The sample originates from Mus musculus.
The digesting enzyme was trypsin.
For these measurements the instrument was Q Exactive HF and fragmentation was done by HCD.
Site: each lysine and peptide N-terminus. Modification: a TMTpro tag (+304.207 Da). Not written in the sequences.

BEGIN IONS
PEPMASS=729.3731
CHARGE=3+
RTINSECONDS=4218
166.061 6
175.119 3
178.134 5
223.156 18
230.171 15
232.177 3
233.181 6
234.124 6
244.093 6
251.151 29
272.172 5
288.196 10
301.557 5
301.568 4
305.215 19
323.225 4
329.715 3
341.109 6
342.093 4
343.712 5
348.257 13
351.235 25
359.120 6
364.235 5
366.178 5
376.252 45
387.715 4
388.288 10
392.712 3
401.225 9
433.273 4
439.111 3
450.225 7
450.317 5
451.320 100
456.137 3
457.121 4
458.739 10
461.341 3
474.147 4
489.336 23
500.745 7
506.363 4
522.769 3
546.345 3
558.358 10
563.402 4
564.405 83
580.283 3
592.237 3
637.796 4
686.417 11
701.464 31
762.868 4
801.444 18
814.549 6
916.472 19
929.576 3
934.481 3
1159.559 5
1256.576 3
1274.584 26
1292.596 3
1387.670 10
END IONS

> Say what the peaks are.
451.320: y1 | 564.405: y2 | 701.464: y3 | 351.235: y3++ | 814.549: y4 | 929.576: y5 | 376.252: b1 | 489.336: b2 | 558.358: b3-H3PO4 | 686.417: b4-H3PO4 | 801.444: b5-H3PO4 | 916.472: b6-H3PO4 | 1159.559: b8-H3PO4 | 1274.584: b9-H3PO4 | 1387.670: b10-H3PO4 | 762.868: b11-H3PO4++ | 348.257: a1 | 461.341: a2 | 223.156: internal IH-CO | 244.093: internal QD | 251.151: internal IH | 359.120: internal QDD | 364.235: internal IHL | 366.178: internal DIH | 474.147: internal DDQD | 305.215: tag ion

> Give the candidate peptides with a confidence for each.
ALS[Phospho]QDDQDDIHLK (prob. 0.99)